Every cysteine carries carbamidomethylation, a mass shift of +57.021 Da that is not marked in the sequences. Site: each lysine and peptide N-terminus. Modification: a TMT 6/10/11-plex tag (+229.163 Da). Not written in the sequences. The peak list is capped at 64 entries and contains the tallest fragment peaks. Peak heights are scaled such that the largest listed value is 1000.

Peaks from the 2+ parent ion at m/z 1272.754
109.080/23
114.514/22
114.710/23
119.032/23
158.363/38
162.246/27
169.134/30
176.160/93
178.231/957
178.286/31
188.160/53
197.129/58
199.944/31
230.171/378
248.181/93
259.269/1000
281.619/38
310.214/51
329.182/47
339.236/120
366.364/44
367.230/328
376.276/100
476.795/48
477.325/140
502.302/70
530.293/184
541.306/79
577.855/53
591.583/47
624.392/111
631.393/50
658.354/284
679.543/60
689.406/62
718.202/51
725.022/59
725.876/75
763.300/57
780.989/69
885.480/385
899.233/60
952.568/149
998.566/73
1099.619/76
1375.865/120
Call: HYQLNLTAPVLLSQLFTK - 0.99
Matched intensity: 42%
Backbone bonds with an ion: 10 of 17
Source protein: Benzil reductase ((S)-benzoin forming) (yueD, O32099)
Observed mass: 2543.493 Da
Order not shown by the fragments: L4-N5, A8-L12, S13-L15
Assigned peaks:
230.17,tag ion
310.21,internal PVL
329.18,internal NLT
339.24,a1+
367.23,b1+
376.28,y1+
477.33,y2+
502.30,a2+
530.29,b2+
624.39,y3+
658.35,b3+
885.48,b5+
952.57,y6+
998.57,b6+
1099.62,b7+

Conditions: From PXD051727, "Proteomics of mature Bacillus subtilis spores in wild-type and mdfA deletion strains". The sample derives from Bacillus subtilis PY79. Experimental condition: strain: PY79; material: mature spores; extract: high pH reversed-phase peptide fraction; fraction: 8. The digestion used trypsin. MS instrument: Orbitrap Fusion.